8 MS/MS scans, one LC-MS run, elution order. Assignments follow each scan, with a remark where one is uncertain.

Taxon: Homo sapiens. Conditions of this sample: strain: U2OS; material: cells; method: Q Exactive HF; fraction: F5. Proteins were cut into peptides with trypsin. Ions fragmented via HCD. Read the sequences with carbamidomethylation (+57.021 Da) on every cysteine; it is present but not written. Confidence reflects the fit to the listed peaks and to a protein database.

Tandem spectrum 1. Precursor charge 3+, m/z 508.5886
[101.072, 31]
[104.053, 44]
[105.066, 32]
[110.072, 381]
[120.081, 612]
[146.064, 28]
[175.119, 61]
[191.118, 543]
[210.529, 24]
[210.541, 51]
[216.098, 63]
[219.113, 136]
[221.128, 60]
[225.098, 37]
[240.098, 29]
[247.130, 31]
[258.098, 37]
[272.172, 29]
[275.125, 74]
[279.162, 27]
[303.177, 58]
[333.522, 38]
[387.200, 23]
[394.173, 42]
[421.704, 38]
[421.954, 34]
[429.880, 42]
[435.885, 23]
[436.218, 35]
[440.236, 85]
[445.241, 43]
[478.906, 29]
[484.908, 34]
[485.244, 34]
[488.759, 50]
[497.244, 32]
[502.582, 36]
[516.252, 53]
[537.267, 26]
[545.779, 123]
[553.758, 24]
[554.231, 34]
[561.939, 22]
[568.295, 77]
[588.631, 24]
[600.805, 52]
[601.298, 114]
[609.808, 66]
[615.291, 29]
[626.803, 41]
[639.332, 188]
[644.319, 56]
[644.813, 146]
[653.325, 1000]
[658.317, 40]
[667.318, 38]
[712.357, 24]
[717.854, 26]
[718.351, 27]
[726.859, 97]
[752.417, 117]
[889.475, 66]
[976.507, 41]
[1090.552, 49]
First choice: AFSQNSHLAQHQR (high, 99%)
Modifications: none
Theoretical neutral mass: 1522.7389 Da
Precursor error: +3.3 ppm
Bonds covered: 12 of 12
Fragment ions: [(653.325, "y_11++"), (120.081, "imm F"), (191.118, "a_2"), (110.072, "imm H"), (639.332, "y_5"), (644.813, "y_11-NH3++"), (219.113, "b_2"), (545.779, "y_9++"), (752.417, "y_6"), (601.298, "y_10-NH3++"), (726.859, "y_12++"), (440.236, "y_3"), (568.295, "y_4"), (889.475, "y_7"), (609.808, "y_10++"), (216.098, "internal SQ"), (175.119, "y_1"), (303.177, "y_2"), (644.319, "y_11-H2O++"), (600.805, "y_10-H2O++"), (488.759, "y_8++"), (1090.552, "y_9"), (445.241, "y_7++"), (976.507, "y_8"), (225.098, "internal SH"), (502.582, "precursor-H2O+++"), (436.218, "y_11+++ M+1"), (485.244, "y_12+++ M+1"), (484.908, "y_12+++"), (101.072, "imm Q"), (718.351, "y_12-NH3++"), (717.854, "y_12-H2O++"), (537.267, "y_9-NH3++"), (435.885, "y_11+++")]

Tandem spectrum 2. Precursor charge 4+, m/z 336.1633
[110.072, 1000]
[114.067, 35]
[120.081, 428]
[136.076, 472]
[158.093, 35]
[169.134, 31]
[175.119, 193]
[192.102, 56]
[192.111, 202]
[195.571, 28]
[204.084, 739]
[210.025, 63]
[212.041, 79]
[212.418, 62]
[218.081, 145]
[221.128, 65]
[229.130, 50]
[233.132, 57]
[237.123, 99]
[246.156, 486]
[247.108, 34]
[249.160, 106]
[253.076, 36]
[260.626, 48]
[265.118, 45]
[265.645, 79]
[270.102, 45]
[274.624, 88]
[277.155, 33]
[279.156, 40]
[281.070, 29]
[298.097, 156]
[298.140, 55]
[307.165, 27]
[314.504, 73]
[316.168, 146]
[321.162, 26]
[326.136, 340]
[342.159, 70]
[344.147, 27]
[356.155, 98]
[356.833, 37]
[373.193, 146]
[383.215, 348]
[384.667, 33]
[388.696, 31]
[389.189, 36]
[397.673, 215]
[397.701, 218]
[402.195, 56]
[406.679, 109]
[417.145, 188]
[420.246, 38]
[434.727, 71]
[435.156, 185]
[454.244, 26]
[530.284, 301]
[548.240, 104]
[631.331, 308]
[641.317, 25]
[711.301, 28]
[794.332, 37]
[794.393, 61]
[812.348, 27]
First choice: HCHLYTFHAR (high, 99%)
Modifications: only the fixed ones
Theoretical neutral mass: 1340.6197 Da
Precursor error: +3.3 ppm
Bonds covered: 9 of 9
Fragment ions: [(110.072, "imm H"), (246.156, "y_2"), (136.076, "imm Y"), (120.081, "imm F"), (383.215, "y_3"), (631.331, "y_5"), (530.284, "y_4"), (397.701, "y_6++"), (397.673, "b_6-H2O++"), (192.111, "y_3++"), (175.119, "y_1"), (417.145, "b_3-H2O"), (435.156, "b_3"), (298.097, "b_2"), (316.168, "y_5++"), (218.081, "b_3++"), (406.679, "b_6++"), (249.160, "internal LY-CO"), (548.240, "b_4"), (237.123, "internal YT-CO"), (356.155, "b_5++"), (274.624, "b_4++"), (265.645, "y_4++"), (794.393, "y_6"), (402.195, "y_9+++"), (229.130, "y_2-NH3"), (265.118, "internal YT"), (270.102, "a_2"), (389.189, "y_6-NH3++"), (158.093, "y_1-NH3"), (247.108, "internal YT-H2O"), (277.155, "internal LY"), (388.696, "y_6-H2O++"), (711.301, "b_5"), (307.165, "y_5-H2O++"), (812.348, "b_6"), (454.244, "y_7++")]

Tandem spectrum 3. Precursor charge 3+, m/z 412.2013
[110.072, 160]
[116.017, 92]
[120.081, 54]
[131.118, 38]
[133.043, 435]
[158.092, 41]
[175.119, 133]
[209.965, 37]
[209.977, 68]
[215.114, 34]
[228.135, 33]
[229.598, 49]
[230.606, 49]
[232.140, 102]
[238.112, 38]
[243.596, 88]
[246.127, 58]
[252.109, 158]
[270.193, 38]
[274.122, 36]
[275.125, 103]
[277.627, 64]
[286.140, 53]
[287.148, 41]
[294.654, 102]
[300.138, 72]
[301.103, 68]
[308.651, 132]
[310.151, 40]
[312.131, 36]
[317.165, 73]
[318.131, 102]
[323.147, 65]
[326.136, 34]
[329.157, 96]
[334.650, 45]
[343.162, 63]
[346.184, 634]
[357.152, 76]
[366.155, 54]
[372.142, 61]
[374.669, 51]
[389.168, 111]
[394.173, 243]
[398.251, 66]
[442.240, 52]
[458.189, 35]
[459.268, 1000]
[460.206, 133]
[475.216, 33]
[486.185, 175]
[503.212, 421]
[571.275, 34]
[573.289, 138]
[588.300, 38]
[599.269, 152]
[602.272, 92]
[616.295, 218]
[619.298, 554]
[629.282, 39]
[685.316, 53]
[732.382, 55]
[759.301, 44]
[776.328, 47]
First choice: [+43.0058]-HHANLCLNGR (high, 99%)
Modifications: carbamylation on the N-terminus
Theoretical neutral mass: 1233.5785 Da
Precursor error: +2.9 ppm
Bonds covered: 8 of 9
Fragment ions: [(459.268, "y_4"), (346.184, "y_3"), (619.298, "y_5"), (133.043, "imm C(cam)"), (503.212, "b_4"), (616.295, "b_5"), (486.185, "b_4-NH3"), (110.072, "imm H"), (252.109, "b_4++"), (599.269, "b_5-NH3"), (175.119, "y_1"), (308.651, "b_5++"), (389.168, "b_3"), (232.140, "y_2"), (318.131, "b_2"), (329.157, "y_3-NH3"), (602.272, "y_5-NH3"), (243.596, "b_4-NH3++"), (300.138, "b_5-NH3++"), (323.147, "internal HAN"), (246.127, "internal LC-CO"), (732.382, "y_6"), (442.240, "y_4-NH3"), (776.328, "b_6"), (759.301, "b_6-NH3"), (158.092, "y_1-NH3"), (310.151, "y_5++"), (588.300, "a_5"), (274.122, "internal LC"), (215.114, "y_2-NH3"), (228.135, "internal NL"), (475.216, "a_4")]

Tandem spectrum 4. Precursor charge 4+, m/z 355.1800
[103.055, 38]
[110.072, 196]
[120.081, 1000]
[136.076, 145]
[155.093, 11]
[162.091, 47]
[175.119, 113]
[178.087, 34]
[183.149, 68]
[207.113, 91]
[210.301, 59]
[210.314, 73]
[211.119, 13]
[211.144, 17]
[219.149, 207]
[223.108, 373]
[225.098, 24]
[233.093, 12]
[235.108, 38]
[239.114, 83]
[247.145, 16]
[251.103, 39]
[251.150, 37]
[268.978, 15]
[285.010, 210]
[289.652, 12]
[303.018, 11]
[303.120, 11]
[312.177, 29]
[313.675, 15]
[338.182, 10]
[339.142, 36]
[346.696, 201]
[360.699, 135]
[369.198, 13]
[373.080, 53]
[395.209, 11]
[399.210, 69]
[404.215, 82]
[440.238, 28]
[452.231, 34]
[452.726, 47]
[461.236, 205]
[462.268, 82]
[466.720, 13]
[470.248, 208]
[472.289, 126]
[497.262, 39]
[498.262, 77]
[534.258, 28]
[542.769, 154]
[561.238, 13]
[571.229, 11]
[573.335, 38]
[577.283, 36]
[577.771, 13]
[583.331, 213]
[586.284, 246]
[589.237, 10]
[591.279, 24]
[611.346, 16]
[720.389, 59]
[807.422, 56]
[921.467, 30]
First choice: VFSYNSHLASHR (high, 99%)
Modifications: none
Theoretical neutral mass: 1416.6898 Da
Precursor error: +0.7 ppm
Bonds covered: 10 of 11
Fragment ions: [(120.081, "imm F"), (223.108, "internal SY-CO"), (586.284, "y_10++"), (583.331, "y_5"), (470.248, "y_4"), (219.149, "a_2"), (461.236, "y_8++"), (110.072, "imm H"), (542.769, "y_9++"), (136.076, "imm Y"), (360.699, "y_6++"), (175.119, "y_1"), (207.113, "internal FS-CO"), (404.215, "y_7++"), (399.210, "y_3"), (720.389, "y_6"), (807.422, "y_7"), (452.726, "y_8-NH3++"), (251.103, "internal SY"), (235.108, "internal FS"), (251.150, "internal HL"), (577.283, "y_10-H2O++"), (339.142, "internal NSH"), (921.467, "y_8"), (312.177, "y_2"), (534.258, "y_9-NH3++"), (225.098, "internal SH"), (247.145, "b_2"), (577.771, "y_10-NH3++"), (233.093, "internal SY-H2O"), (395.209, "y_7-H2O++"), (338.182, "internal SHL")]

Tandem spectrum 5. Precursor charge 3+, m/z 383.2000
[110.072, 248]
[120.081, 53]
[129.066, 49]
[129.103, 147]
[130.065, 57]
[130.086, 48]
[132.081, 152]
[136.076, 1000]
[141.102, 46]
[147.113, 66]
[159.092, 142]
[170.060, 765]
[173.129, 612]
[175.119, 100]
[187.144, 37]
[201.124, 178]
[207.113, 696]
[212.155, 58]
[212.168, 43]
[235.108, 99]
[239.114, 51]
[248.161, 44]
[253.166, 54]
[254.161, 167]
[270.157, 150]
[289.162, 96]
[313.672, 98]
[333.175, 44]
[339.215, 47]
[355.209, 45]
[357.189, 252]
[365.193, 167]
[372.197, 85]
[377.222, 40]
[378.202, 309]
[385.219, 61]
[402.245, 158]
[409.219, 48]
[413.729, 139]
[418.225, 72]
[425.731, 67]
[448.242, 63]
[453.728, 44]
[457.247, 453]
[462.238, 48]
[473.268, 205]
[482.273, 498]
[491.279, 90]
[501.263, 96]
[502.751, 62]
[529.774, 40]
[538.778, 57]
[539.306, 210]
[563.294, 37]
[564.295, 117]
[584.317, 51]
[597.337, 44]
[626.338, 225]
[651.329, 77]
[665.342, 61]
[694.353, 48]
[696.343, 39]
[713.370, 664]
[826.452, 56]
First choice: AYSLSSHLNR (high, 99%)
Modifications: none
Theoretical neutral mass: 1146.5782 Da
Precursor error: +0.0 ppm
Bonds covered: 9 of 9
Fragment ions: [(136.076, "imm Y"), (207.113, "a_2"), (713.370, "y_6"), (173.129, "internal SL-CO"), (457.247, "y_8++"), (357.189, "y_6++"), (110.072, "imm H"), (626.338, "y_5"), (539.306, "y_4"), (201.124, "internal SL"), (365.193, "internal HLN"), (402.245, "y_3"), (270.157, "y_4++"), (413.729, "y_7++"), (175.119, "y_1"), (235.108, "b_2"), (313.672, "y_5++"), (289.162, "y_2"), (448.242, "y_8-H2O++"), (385.219, "y_3-NH3"), (538.778, "y_9++"), (826.452, "y_7"), (529.774, "y_9-H2O++"), (696.343, "y_6-NH3")]

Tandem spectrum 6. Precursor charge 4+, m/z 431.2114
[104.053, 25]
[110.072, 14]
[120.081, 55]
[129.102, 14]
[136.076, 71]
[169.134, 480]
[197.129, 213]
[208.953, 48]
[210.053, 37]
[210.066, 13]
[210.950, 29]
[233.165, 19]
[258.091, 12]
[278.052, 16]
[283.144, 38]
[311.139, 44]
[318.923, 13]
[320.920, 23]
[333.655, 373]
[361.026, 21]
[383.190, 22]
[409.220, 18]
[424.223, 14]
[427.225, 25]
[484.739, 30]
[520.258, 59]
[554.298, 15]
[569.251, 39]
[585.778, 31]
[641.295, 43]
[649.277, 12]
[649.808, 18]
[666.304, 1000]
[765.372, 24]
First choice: YFIQMADFHRHEK (high, 99%)
Modifications: none
Theoretical neutral mass: 1720.8144 Da
Precursor error: +1.2 ppm
Bonds covered: 6 of 12
Fragment ions: [(136.076, "imm Y"), (520.258, "y_8++"), (120.081, "imm F"), (311.139, "b_2"), (641.295, "y_10-NH3++"), (283.144, "a_2"), (585.778, "y_9++"), (484.739, "y_7++"), (104.053, "imm M"), (427.225, "y_6++"), (649.808, "y_10++"), (110.072, "imm H"), (424.223, "b_3"), (129.102, "y_1-H2O")]

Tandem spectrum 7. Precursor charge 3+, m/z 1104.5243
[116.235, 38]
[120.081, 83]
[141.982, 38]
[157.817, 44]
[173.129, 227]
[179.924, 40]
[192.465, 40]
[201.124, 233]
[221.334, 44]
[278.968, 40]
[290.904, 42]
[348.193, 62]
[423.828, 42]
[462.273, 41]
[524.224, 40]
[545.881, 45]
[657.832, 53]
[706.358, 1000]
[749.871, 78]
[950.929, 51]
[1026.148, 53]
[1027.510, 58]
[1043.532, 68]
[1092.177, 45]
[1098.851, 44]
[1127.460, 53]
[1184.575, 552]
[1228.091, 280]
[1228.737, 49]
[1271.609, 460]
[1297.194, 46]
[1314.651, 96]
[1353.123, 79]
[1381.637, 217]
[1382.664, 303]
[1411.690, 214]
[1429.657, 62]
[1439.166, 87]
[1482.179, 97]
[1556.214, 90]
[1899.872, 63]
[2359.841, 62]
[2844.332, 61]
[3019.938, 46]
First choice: TVFSN[+0.9840]GYSSPSMRPDVSSPPSSSSTATTGPPPK (medium, 80%); TVFSNGYSSPSMRPDVSSPPSSSSTATTGPPPK via the M+1 peak (very low, 10%)
Either deamidation, or the instrument picked a heavier isotope.
Fragment ions (best match): [(706.358, "y_15++"), (1184.575, "y_24++"), (1271.609, "y_26++"), (1228.091, "y_25++"), (201.124, "b_2"), (173.129, "a_2"), (1381.637, "y_28++"), (1411.690, "y_15"), (1314.651, "y_14"), (1556.214, "y_31++"), (1439.166, "y_29++"), (120.081, "imm F"), (1353.123, "y_27++"), (749.871, "y_16++"), (1043.532, "y_11"), (348.193, "b_3"), (657.832, "y_14++"), (950.929, "b_18++"), (1098.851, "precursor-NH3+++")]

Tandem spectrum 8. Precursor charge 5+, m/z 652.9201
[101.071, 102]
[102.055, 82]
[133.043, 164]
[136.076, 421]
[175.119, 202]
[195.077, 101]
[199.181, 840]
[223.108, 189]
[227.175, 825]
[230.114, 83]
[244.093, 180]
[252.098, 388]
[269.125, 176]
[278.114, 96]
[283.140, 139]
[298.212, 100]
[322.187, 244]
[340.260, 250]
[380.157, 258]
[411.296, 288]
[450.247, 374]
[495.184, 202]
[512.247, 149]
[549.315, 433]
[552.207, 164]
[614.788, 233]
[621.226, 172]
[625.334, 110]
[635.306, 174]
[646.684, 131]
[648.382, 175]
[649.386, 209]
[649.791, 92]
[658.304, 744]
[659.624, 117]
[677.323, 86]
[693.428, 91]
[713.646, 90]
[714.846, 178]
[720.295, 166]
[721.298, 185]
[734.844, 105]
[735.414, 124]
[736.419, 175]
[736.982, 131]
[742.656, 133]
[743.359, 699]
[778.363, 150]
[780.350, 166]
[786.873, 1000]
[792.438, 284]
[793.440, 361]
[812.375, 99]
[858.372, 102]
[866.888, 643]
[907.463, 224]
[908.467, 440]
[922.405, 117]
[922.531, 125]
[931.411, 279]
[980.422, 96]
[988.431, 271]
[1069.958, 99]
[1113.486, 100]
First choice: LLLAPANTQLSYNECSGLSTQNHANHNHR (high, 99%)
Modifications: only the fixed ones
Theoretical neutral mass: 3259.5541 Da
Precursor error: +3.1 ppm
Bonds covered: 17 of 28
Fragment ions: [(786.873, "y_14++"), (199.181, "a_2"), (227.175, "b_2"), (658.304, "y_11++"), (743.359, "y_13++"), (866.888, "y_15++"), (136.076, "imm Y"), (411.296, "b_4"), (931.411, "y_16++"), (988.431, "y_17++"), (340.260, "b_3"), (614.788, "y_10++"), (175.119, "y_1"), (244.093, "internal NE"), (714.846, "y_12++"), (780.350, "y_20+++"), (133.043, "imm C(cam)"), (778.363, "y_14-NH3++"), (512.247, "internal PANTQ"), (283.140, "internal PAN"), (742.656, "y_19+++"), (922.531, "b_9"), (922.405, "y_16-H2O++"), (625.334, "internal PANTQL"), (734.844, "y_13-NH3++"), (101.071, "imm Q"), (858.372, "y_15-NH3++"), (1113.486, "y_19++"), (298.212, "internal LLA"), (1069.958, "y_18++"), (278.114, "internal YN"), (649.791, "y_11-NH3++"), (693.428, "b_7"), (713.646, "y_18+++"), (677.323, "y_5"), (230.114, "internal TQ"), (102.055, "imm E")]